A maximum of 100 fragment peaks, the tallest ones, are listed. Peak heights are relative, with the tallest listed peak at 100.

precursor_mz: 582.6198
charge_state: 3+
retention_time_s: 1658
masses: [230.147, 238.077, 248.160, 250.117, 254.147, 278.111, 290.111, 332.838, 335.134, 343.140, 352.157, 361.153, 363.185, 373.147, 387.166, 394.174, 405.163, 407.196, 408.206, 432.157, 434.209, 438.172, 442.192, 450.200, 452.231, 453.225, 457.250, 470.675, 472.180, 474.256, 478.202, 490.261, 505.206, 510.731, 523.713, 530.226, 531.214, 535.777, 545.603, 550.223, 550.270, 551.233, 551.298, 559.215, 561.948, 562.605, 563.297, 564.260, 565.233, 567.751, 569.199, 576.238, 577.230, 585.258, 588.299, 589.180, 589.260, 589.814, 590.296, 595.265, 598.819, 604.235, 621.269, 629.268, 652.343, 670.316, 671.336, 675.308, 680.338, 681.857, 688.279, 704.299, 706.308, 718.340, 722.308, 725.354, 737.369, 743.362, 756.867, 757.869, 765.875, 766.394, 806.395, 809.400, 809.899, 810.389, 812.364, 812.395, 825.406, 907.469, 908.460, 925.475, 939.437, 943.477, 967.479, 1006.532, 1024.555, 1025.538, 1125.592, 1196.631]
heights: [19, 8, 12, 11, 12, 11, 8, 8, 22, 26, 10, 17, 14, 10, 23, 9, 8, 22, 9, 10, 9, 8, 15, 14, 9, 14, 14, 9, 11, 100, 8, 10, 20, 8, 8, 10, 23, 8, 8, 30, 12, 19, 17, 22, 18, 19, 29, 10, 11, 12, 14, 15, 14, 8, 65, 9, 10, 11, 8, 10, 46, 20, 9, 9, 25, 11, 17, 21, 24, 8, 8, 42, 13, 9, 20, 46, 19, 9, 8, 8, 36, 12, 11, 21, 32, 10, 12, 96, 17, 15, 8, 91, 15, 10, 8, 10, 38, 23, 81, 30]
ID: [Carbamidomethyl]-ASGNYATVISHNPETK [80%]; alternatively anything else [20%]
Measured neutral mass: 1744.838 Da
Ions assigned:
y2-H2O: 230.147
y2: 248.160
internal-GNY: 335.134
y6^2: 363.185
b4: 387.166
internal-NPET: 442.192
internal-NYAT: 450.200
y4: 474.256
internal-HNPE: 478.202
b5: 550.223
y10^2: 563.297
y5: 588.299
y11-H2O^2: 589.814
y11-NH3^2: 590.296
y11^2: 598.819
b6-NH3: 604.235
b6: 621.269
y12-H2O^2: 671.336
y12^2: 680.338
b7-H2O: 704.299
b7: 722.308
y6: 725.354
y13^2: 737.369
y14-H2O^2: 756.867
y14^2: 765.875
y15^2: 809.400
y15^2+i: 809.899
y7: 812.395
y8-H2O: 907.469
y8-NH3: 908.460
y8: 925.475
y9-H2O: 1006.532
y9: 1024.555
y10: 1125.592
y11: 1196.631

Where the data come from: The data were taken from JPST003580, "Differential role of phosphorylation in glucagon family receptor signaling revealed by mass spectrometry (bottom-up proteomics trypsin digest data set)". This sample is of Homo sapiens origin. The sample: strain: FreeStyle 293-F; material: cells; treatment: vehicle (DMSO); time: 10 min. The proteins underwent trypsin digestion.